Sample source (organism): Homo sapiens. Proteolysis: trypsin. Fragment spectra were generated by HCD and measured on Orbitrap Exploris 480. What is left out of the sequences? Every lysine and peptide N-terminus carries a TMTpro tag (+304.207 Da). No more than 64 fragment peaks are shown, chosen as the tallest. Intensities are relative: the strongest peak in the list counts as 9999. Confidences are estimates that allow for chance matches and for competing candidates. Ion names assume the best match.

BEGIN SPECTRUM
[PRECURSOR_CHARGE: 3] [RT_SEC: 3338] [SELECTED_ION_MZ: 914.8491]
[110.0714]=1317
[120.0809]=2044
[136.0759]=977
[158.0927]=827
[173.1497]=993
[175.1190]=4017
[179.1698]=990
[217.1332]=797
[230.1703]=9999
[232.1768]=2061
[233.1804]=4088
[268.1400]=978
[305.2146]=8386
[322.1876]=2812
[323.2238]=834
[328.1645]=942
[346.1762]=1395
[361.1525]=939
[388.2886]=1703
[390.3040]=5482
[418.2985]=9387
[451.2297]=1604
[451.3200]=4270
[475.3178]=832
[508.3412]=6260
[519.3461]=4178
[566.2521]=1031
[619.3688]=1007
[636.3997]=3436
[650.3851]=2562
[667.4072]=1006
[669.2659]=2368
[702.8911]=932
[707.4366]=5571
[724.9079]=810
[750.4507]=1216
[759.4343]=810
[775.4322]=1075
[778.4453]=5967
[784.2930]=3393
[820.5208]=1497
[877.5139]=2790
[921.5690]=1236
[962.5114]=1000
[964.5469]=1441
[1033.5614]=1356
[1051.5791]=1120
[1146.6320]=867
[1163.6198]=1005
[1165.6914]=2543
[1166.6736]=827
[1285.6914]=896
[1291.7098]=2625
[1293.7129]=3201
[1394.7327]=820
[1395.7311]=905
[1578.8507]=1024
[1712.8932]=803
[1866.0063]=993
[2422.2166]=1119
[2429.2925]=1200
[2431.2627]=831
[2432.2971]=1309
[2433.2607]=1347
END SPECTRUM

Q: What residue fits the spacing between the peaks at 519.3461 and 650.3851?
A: A difference of 131.0390 is observed; it matches methionine (M), residue mass 131.0405.

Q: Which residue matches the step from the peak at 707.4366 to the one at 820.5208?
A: Subtraction gives 113.0842, which matches the residue mass of leucine or isoleucine (L/I) (113.0841).

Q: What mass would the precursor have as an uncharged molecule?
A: The m/z less the proton mass (1.00728), all multiplied by 3, is 2741.525 Da.

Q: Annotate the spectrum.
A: 451.3200: y1; 508.3412: y2; 636.3997: y3; 707.4366: y4; 820.5208: y5; 921.5690: y6; 1165.6914: y8; 418.2985: b1; 519.3461: b2; 650.3851: b3; 778.4453: b4; 877.5139: b5; 964.5469: b6; 1051.5791: b7; 724.9079: b10²⁺; 619.3688: y3-NH3; 1033.5614: b7-H2O; 390.3040: a1; 750.4507: a4; 328.1645: int. PFT-H2O; 346.1762: int. PFT; 361.1525: int. TMQ; 120.0809: F immonium; 305.2146: intact tag

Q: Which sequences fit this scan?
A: LTMQVSSLQREPFTIAQGK
Confidence in the match: almost certain, 99%

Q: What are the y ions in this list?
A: y1, y2, y3, y4, y5, y6 and y8.

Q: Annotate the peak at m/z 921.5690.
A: Ion y6 is the peak at m/z 921.5690: the last 6 residues (TIAQGK), charge 1+.

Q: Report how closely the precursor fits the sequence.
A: The deviation from the calculated m/z of 914.8538 is -5.1 ppm.

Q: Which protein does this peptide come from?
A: Protein DEK (DEK, P35659), residues 66 to 84.